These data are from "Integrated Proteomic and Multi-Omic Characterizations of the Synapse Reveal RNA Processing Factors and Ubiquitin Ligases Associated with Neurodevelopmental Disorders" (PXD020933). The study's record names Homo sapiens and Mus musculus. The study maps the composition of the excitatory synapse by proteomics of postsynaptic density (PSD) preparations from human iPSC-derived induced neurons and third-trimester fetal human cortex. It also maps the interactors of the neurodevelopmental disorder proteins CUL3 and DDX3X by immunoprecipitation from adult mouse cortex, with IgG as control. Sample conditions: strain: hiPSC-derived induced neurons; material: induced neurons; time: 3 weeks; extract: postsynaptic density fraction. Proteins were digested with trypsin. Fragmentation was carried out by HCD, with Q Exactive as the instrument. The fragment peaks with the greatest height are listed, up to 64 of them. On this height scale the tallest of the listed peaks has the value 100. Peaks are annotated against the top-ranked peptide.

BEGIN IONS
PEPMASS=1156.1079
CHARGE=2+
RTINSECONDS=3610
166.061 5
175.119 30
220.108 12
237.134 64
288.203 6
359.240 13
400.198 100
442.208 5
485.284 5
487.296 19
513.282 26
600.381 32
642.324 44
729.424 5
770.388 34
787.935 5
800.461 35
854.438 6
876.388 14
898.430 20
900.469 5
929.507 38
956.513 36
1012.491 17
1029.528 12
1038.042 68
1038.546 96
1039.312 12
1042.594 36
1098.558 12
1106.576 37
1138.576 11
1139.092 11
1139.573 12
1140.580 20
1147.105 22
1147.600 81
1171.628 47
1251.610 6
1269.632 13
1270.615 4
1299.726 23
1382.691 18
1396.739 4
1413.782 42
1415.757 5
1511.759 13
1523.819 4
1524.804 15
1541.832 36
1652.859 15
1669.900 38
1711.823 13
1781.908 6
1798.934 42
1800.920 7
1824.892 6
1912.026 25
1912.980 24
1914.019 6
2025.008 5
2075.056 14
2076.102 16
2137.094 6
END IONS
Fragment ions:
- y1, 175.119
- b2, 237.134
- y2, 288.203
- y3, 359.240
- b3, 400.198
- a4, 485.284
- y4, 487.296
- b4, 513.282
- y5, 600.381
- b5, 642.324
- y6, 729.424
- b6, 770.388
- y7, 800.461
- b7, 898.430
- y8, 929.507
- y16 2+, 956.513
- b8, 1012.491
- y17-NH3 2+, 1029.528
- y17 2+, 1038.042
- y17 2+ isotope, 1038.546
- y9, 1042.594
- y18 2+, 1106.576
- b9, 1140.580
- p-H2O 2+, 1147.105
- p-NH3 2+, 1147.600
- y10, 1171.628
- b10-H2O, 1251.610
- b10, 1269.632
- y11, 1299.726
- b11, 1382.691
- y12-NH3, 1396.739
- y12, 1413.782
- b12, 1511.759
- y13-H2O, 1523.819
- y13-NH3, 1524.804
- y13, 1541.832
- y14-NH3, 1652.859
- y14, 1669.900
- b14, 1711.823
- y15-NH3, 1781.908
- y15, 1798.934
- b15, 1824.892
- y16, 1912.026
- y17, 2075.056
- b18, 2137.094
Sequence: VHYLEQQNKEIEAEIQALR
ID confidence: firm, 99%
Modifications: none
Molecular formula: C101H163N29O33
Monoisotopic mass: 2310.1968 Da
Bonds covered: 18 of 18
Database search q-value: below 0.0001